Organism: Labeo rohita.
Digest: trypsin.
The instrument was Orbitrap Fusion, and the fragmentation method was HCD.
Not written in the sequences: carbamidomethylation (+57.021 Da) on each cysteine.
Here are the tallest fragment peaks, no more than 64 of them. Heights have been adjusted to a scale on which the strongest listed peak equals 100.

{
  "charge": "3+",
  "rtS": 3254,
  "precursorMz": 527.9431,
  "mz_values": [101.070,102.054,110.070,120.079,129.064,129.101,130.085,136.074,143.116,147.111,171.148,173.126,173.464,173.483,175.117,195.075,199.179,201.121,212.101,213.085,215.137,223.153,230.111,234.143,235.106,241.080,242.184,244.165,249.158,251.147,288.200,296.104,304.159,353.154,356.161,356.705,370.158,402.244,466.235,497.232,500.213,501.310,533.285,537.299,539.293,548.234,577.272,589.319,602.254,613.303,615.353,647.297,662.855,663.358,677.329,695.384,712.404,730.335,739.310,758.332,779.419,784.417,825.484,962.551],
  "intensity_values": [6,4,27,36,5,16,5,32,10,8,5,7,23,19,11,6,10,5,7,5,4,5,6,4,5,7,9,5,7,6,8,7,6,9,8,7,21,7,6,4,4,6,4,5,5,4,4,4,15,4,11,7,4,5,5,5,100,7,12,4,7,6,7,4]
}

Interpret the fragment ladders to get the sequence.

A precursor at m/z 527.9431 with charge 3+ means a neutral mass of 1580.807 Da.

y ions, from the C-terminus, starting at water plus a proton (19.018):
y1 175.117: +156.099 = R
y2 288.200: +113.083 = L/I
y3 402.244: +114.044 = N
y4 501.310: +99.066 = V
y5 615.353: +114.043 = N
y6 712.404: +97.051 = P
y7 825.484: +113.080 = L/I
y8 962.551: +137.067 = H
Final y -> MH+: 619.26 = a gap, not read here

These singly charged ions give only part of the sequence: <619.26>HLPNVNLR. L is written for L/I.

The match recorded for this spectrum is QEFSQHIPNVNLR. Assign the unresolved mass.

619.26 = QEFSQ (calculated 619.260)
The peptide's calculated mass is 1580.806 Da.

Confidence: very strong, 99%
Peak identities: y1 = 175.117 | y2 = 288.200 | y3 = 402.244 | y4 = 501.310 | y5 = 615.353 | y6 = 712.404 | y6 2+ = 356.705 | y7 = 825.484 | y8 = 962.551 | y10 2+ = 589.319 | y11 2+ = 662.855 | y6-NH3 = 695.384 | y9-NH3 2+ = 537.299 | b2-NH3 = 241.080 | b5-H2O = 602.254 | b6-H2O = 739.310 | b6-H2O 2+ = 370.158 | a1 = 101.070 | a2 = 230.111 | int. PN = 212.101 | int. HI-CO = 223.153 | int. FS = 235.106 | int. HI = 251.147 | int. SQH = 353.154 | int. SQHI = 466.235 | Imm-E = 102.054 | Imm-H = 110.070 | Imm-F = 120.079 | y11 2+ isotope = 663.358